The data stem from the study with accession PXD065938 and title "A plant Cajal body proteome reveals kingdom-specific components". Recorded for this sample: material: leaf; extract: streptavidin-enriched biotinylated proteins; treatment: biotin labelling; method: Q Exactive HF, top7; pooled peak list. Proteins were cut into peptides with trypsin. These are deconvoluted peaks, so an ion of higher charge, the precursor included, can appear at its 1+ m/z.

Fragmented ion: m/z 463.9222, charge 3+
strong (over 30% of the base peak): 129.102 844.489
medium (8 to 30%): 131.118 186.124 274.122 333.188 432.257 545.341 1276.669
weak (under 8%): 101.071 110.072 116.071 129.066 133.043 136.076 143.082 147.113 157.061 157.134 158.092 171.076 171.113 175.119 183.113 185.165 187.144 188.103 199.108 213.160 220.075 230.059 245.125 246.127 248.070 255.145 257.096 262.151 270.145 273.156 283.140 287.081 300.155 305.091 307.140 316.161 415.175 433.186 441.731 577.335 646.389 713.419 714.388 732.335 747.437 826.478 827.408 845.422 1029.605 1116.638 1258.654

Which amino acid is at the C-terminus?
Arginine (R).

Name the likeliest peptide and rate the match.
IC(cam)SGKPTTIVASR
Match confidence: confident, 99%

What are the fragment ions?
immonium C(cam) 133.043
y_1-NH3 158.092
internal-VA 171.113
y_1 175.119
internal-IV-CO 185.165
internal-GK 186.124
internal-PT 199.108
internal-IV 213.160
internal-C(cam)S-CO 220.075
internal-C(cam)S-H2O 230.059
y_2-NH3 245.125
a_2 246.127
internal-C(cam)S 248.070
internal-SGK-H2O 255.145
y_2 262.151
internal-SGK 273.156
b_2 274.122
internal-C(cam)SG-H2O 287.081
internal-PTT 300.155
internal-C(cam)SG 305.091
y_3-NH3 316.161
y_3 333.188
y_4 432.257
internal-C(cam)SGK 433.186
y_5 545.341
y_6 646.389
y_7 747.437
y_8-H2O 826.478
b_8-H2O 827.408
y_8 844.489
b_8 845.422
y_10 1029.605
y_11 1116.638
y_12-H2O 1258.654
y_12 1276.669

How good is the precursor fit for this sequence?
Expected m/z 463.9221; deviation +0.1 ppm.

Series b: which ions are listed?
b2 and b8.

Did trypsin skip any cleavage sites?
None present.

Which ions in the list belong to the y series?
y1, y2, y3, y4, y5, y6, y7, y8, y10, y11 and y12.